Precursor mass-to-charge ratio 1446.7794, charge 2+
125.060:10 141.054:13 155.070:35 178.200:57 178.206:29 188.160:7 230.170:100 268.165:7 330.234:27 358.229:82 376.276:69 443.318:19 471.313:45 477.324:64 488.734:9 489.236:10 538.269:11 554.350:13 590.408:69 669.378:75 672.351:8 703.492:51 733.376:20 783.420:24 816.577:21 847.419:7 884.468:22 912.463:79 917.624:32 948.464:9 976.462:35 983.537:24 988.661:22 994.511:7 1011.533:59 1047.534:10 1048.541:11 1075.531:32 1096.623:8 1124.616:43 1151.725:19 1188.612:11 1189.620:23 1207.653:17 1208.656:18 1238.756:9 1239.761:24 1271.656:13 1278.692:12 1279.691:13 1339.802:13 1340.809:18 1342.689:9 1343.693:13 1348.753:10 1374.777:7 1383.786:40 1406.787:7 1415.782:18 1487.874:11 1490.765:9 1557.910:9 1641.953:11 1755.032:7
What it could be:
1) [TMT6plex]-QLM[Oxidation]DNEVLM[Oxidation]AFTSYATIILTK[TMT6plex] (0.99)
Monoisotopic mass: 2891.5430 Da; Error: +0.4 ppm; Matched intensity: 71%; Bond coverage: 18 of 20; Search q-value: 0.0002; Source protein: Microsomal glutathione S-transferase 1 (Mgst1, Q91VS7); Species: Mus musculus; Residues the ladder does not order: M3-D4, A10-F11
Marked peaks:
  376.28 y(1) +K[TMT6plex]
  477.32 y(2) +T
  590.41 y(3) +L
  703.49 y(4) +I
  816.58 y(5) +I
  917.62 y(6) +T
  988.66 y(7) +A
  1151.73 y(8) +Y
  1238.76 y(9) +S
  1339.80 y(10) +T
  1557.91 y(12) +AF
  358.23 b(1) +[TMT6plex]-Q
  471.31 b(2) +L
  733.38 b(4) +M[Oxidation]D
  847.42 b(5) +N
  976.46 b(6) +E
  1075.53 b(7) +V
  1188.61 b(8) +L
  554.35 b(3)-CH4SO
  669.38 b(4)-CH4SO
  783.42 b(5)-CH4SO
  912.46 b(6)-CH4SO
  1011.53 b(7)-CH4SO
  1124.62 b(8)-CH4SO
  1271.66 b(9)-CH4SO
  1342.69 b(10)-CH4SO
  330.23 a(1)
  443.32 a(2)
  948.46 a(6)
  1047.53 a(7)
  489.24 int EVLM[Oxidation]
  230.17 cleaved tag
  1048.54 a(7) M+1
  1340.81 y(10) M+1
  1343.69 b(10)-CH4SO M+1

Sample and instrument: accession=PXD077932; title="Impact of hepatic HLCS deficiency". Source organism: Mus musculus. The sample: run type: fraction series; material: liver; genotype: Hlcs floxed; time: 24 h fasted; tmt mix: eGFP-injected control and iCre-injected Hlcs liver knockout; fraction: 24. Proteins were cut into peptides with trypsin. Instrument = Orbitrap Fusion Lumos; fragmentation = HCD.